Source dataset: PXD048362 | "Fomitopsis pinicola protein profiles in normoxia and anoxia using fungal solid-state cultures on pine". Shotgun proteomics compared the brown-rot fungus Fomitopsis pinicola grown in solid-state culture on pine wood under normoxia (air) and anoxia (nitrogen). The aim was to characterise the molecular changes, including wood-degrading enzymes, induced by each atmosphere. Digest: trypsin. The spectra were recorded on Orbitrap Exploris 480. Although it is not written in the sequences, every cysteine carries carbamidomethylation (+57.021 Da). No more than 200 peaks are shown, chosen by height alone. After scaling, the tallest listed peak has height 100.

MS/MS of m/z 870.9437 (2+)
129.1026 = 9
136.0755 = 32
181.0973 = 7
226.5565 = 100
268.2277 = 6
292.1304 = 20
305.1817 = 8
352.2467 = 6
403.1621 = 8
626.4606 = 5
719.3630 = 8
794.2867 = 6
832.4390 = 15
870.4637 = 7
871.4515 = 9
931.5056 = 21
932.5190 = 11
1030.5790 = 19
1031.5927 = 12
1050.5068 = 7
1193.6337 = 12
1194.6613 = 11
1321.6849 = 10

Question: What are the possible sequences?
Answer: GAYQQYVVLEADVSAK, probability 99%

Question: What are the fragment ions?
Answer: 136.0755 is imm(Y), 931.5056 is y9, 292.1304 is b3, 1030.5790 is y10, 832.4390 is y8, 1193.6337 is y11, 1321.6849 is y12, 129.1026 is y1-18, 403.1621 is b4-17, 305.1817 is y3, 719.3630 is y7